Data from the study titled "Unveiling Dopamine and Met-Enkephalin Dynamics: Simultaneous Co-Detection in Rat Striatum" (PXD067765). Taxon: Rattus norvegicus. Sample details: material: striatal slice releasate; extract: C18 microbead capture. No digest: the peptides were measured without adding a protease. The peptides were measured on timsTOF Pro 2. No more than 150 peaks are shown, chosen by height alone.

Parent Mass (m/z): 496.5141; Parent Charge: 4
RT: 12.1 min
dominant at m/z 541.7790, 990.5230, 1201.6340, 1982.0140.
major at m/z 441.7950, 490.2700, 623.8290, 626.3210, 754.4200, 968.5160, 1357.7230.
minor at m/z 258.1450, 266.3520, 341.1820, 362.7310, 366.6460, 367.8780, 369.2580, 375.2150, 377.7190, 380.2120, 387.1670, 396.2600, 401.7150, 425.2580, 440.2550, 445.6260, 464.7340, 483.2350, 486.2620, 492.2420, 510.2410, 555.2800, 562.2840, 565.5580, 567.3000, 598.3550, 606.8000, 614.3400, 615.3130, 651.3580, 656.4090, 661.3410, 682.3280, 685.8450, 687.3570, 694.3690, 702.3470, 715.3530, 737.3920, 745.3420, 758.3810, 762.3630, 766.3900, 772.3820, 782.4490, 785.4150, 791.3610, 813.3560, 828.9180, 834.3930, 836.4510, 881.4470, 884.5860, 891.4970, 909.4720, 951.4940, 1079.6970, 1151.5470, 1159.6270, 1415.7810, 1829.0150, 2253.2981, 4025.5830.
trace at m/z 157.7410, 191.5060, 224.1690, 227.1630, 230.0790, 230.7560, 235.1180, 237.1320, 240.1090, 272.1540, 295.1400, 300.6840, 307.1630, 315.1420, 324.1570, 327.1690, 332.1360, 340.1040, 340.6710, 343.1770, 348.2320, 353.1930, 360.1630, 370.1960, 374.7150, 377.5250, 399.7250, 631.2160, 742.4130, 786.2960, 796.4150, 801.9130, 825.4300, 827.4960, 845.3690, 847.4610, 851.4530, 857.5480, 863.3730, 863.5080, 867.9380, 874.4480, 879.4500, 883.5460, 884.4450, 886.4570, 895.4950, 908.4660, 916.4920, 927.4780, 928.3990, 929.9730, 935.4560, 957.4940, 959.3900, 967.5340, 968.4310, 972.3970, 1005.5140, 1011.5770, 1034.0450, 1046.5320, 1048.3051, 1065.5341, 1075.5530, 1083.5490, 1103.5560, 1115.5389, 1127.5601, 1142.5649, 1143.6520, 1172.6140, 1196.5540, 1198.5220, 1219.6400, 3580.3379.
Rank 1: RLVDRNVDNFKADVKGH
Certainty: 99%
PTMs: none
Theoretical neutral mass: 1982.0446 Da
Precursor error: -8.7 ppm
Share of listed intensity explained: 26%
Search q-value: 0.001
Neutral mass: 1982.027 Da
Order not fixed by the main ion series: R1-V3, D4-N6, K15-H17
Peaks accounted for:
| m/z | ion |
|---|---|
| 341.18 | y3+ |
| 440.26 | y4+ |
| 555.28 | y5+ |
| 626.32 | y6+ |
| 377.53 | y10+++ |
| 369.26 | b3+ |
| 754.42 | b6+ |
| 377.72 | b6++ |
| 968.52 | b8+ |
| 541.78 | b9++ |
| 615.31 | b10++ |
| 1357.72 | b11+ |
| 772.38 | b13++ |
| 324.16 | y3-NH3+ |
| 884.45 | y8-NH3+ |
| 737.39 | b6-NH3+ |
| 836.45 | b7-NH3+ |
| 951.49 | b8-NH3+ |
| 1065.53 | b9-NH3+ |
| 606.80 | b10-NH3++ |
| 492.24 | parent-NH3++++ |